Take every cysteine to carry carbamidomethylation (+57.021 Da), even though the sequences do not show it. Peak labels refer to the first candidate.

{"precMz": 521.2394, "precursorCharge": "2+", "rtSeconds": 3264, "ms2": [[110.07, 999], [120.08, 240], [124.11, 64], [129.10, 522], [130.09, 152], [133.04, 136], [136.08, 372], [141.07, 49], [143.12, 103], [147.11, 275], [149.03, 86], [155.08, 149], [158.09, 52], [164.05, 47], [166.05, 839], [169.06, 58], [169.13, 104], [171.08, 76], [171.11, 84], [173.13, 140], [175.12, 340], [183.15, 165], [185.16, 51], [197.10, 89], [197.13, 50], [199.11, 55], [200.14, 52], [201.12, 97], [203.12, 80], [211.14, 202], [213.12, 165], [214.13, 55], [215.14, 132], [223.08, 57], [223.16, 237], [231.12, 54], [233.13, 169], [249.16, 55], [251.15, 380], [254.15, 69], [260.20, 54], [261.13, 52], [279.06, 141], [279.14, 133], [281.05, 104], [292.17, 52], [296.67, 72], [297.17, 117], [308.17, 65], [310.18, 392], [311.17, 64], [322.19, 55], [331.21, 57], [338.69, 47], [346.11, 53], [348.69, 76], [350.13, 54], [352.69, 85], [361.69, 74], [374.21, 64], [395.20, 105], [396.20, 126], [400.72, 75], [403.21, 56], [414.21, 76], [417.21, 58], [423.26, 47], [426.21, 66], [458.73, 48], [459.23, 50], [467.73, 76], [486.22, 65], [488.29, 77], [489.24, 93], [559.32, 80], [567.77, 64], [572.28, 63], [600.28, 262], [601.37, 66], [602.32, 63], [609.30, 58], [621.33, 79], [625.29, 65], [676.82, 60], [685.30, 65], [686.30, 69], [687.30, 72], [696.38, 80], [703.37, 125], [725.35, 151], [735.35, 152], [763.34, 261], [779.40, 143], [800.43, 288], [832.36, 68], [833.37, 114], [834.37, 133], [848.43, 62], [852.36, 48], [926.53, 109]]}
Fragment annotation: 166.05: y1 +M(ox); 279.14: y2 +L; 251.15: b2 +HL; 414.21: b3 +Y; 600.28: b5 +GE; 763.34: b6 +Y; 215.14: y2-CH4SO; 261.13: y2-H2O; 396.20: b3-H2O; 223.16: a2; 572.28: a5; 735.35: a6; 489.24: prec-CH4SO(2+); 350.13: internal-YGE; 110.07: Imm-H; 136.08: Imm-Y
Candidate: HLYGEYLM(ox) - very strong
Modifications: oxidation on M8
Chemical formula: C48H68N10O14S
Calculated monoisotopic mass: 1040.4637 Da
Mass error: +0.5 ppm
Explained intensity: 33%
Cleavages seen: 5 of 7
Protein match: Pyruvate, phosphate dikinase (GQ588_03370, A0A857DGC1)
Position in protein: 268-275
Measured neutral mass: 1040.464 Da
Termini: one end was not made by the enzyme
Order not fixed by the main ion series: H1-L2, G4-E5

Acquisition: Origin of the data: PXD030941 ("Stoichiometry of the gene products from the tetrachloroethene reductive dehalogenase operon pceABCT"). This sample is of Dehalobacter restrictus origin. The peptides come from proteins digested with trypsin. Fragment spectra were generated by HCD and measured on Orbitrap Exploris 480.